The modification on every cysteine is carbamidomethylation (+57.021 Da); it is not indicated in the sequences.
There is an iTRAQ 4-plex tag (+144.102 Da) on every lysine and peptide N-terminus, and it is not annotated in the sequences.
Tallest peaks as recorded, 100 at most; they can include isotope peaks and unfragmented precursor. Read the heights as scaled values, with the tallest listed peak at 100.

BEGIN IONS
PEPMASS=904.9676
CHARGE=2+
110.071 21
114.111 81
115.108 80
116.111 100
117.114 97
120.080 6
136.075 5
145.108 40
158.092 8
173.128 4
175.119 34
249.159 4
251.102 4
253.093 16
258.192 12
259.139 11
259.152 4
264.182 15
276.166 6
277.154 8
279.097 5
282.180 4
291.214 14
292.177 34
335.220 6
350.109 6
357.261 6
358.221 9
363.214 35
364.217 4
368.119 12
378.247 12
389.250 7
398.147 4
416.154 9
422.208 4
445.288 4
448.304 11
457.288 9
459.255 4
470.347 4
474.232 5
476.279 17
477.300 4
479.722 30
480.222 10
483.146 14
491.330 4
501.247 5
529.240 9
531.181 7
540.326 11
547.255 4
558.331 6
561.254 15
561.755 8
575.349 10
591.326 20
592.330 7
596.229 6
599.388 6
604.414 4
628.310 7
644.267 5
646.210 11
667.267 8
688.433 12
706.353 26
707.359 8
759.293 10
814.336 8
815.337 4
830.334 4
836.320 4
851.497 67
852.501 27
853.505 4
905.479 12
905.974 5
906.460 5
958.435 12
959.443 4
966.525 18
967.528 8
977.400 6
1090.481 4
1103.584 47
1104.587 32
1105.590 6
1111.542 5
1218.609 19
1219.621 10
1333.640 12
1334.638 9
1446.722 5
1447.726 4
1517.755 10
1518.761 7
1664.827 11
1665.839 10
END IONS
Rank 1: FAIDDHDYLVSLTR 0.99
Modified residues: only the fixed ones | Calculated monoisotopic mass: 1807.9226 Da | Precursor error: -1.1 ppm | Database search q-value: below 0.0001 | Protein's organism: Mus musculus
Fragment matches:
116.111: reporter ion
117.114: reporter ion
114.111: reporter ion
115.108: reporter ion
851.497: y7
1103.584: y9
145.108: tag ion
363.214: b2
292.177: b1
175.119: y1
1104.587: y9 13C
479.722: b7++
852.501: y7 13C
706.353: b5
110.071: imm. H
591.326: b4
1218.609: y10
966.525: y8
476.279: y4
253.093: int DH
561.254: b8++
264.182: a1
483.146: int DDHD
958.435: b7
368.119: int DDH
1333.640: b10
688.433: y6
259.139: y2-NH3
448.304: a3
480.222: b7++ 13C
575.349: y5
1219.621: y10 13C
1517.755: y13
416.154: int HDY
1334.638: b10 13C
529.240: int HDYL
707.359: b5 13C
158.092: y1-NH3
277.154: int YL
967.528: y8 13C
561.755: b8++ 13C
531.181: int DHDY
592.330: b4 13C
389.250: y3
1518.761: y13 13C
120.080: imm. F
335.220: a2
1105.590: y9 13C2
276.166: y2
279.097: int DY
136.075: imm. Y
1446.722: y12
853.505: y7 13C2
364.217: b2 13C
459.255: y4-NH3
249.159: int YL-CO
959.443: b7 13C
251.102: int DY-CO
1447.726: y12 13C

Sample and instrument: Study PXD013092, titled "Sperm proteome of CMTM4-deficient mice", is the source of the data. Biological source: Mus musculus. Sample conditions: material: sperm; itraq mix: Cmtm4 knockout and wild type. Proteins were proteolysed with trypsin. MS used: Q Exactive.